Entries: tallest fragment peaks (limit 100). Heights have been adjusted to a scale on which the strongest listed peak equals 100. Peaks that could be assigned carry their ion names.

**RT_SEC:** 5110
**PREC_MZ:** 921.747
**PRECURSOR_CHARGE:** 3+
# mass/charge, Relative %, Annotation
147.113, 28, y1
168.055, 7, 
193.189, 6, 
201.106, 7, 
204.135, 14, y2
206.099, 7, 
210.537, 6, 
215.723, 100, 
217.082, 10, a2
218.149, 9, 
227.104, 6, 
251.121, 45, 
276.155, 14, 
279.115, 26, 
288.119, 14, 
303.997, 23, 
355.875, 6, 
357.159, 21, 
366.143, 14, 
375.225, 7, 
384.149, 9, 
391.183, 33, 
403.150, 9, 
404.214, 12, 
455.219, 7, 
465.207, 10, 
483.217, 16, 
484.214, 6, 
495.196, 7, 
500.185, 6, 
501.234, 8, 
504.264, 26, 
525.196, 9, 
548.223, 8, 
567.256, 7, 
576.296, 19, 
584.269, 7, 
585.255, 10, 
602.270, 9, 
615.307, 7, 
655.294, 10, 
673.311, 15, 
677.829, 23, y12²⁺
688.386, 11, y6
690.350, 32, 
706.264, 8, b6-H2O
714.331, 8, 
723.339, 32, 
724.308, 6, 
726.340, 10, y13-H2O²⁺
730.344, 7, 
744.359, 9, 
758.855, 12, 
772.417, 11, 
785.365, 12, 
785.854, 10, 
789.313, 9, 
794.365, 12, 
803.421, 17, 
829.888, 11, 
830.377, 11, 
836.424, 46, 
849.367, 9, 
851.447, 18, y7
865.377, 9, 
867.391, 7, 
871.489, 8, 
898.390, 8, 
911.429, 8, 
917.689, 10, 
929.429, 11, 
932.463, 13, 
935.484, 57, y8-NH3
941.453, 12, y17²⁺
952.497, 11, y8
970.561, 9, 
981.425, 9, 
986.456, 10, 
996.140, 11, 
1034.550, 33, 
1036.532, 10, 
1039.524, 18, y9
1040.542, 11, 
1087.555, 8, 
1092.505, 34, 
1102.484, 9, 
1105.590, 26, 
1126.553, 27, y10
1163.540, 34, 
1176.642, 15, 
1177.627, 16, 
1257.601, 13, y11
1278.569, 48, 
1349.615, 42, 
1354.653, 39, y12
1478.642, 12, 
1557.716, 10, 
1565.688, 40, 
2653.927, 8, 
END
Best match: EDNTTYTGPEVSDPMSSTYIEELGK - 0.90
Modifications: none | Theoretical neutral mass: 2762.2117 Da | Explained intensity: 19% | Bond coverage: 10 of 24 | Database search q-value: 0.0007
Likely co-fragmented peptide: MFSEADAC[Carbamidomethyl]ELWIDEK (2+, m/z 922.40): y2 276.155, b2 279.115, y3 391.183, y4 504.264, y8 1092.505, y9 1163.540, y10 1278.569, y12 1478.642

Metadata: The sample under study is from Bos taurus. Protein digestion was performed with trypsin. Mass spectrometer Q Exactive, fragmentation HCD.